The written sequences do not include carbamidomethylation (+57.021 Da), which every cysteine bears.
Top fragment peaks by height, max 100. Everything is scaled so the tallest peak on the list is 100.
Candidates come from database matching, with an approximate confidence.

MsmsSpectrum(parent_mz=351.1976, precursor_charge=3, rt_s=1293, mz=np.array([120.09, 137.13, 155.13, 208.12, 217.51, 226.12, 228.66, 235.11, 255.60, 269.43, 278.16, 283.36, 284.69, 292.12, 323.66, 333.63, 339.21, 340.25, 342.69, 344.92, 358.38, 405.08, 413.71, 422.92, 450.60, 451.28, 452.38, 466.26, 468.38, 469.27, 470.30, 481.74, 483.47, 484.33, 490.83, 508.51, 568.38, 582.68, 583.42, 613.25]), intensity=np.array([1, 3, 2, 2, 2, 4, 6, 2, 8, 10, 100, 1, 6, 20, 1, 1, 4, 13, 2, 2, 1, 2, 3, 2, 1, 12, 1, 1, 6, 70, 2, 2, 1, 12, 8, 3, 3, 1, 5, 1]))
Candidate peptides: {"AK(+8.01)EFVENAK(+8.01)": "99%"}
PTMs: a heavy SILAC label on K2 and a heavy SILAC label on K9
Mass error: +2.8 ppm
Backbone bonds with an ion: 4 of 8
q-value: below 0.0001
Source protein: UPF0337 protein SAV0840 (SAV0840, Q99VG5)
Location: 40-48
Ion assignments:
469.27 y4
292.12 b5++
340.25 y3
484.33 b4
451.28 y4-H2O
490.83 y8++
284.69 y5++
583.42 b5
137.13 y1-H2O
568.38 y5
470.30 y4 isotope
452.38 y4-H2O isotope

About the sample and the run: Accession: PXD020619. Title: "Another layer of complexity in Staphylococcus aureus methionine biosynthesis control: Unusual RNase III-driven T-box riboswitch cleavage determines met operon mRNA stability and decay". Biological source: Staphylococcus aureus subsp. aureus str. Newman. Protease: trypsin. The spectra were recorded with CID fragmentation. Low-resolution MS/MS; allow 0.5 m/z on fragment masses.